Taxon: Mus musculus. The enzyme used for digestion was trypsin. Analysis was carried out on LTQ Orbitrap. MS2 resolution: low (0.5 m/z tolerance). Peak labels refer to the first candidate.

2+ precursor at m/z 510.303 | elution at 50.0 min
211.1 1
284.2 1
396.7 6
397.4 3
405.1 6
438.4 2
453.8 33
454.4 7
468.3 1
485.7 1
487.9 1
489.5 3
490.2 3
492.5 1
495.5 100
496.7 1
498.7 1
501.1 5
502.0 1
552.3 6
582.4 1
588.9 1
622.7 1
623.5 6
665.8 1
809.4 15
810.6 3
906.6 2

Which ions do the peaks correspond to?
mz,ion
397.4,b3
453.8,y8++
468.3,b4
495.5,y4
496.7,y4 iso1
552.3,y5
623.5,y6
809.4,y7
810.6,y7 iso1

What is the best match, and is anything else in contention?
LPWAGQLTK(+6.02)
Match confidence: 0.99
Close rivals: none close

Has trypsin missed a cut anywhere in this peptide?
Missed sites: 0.

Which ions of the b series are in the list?
b3 and b4.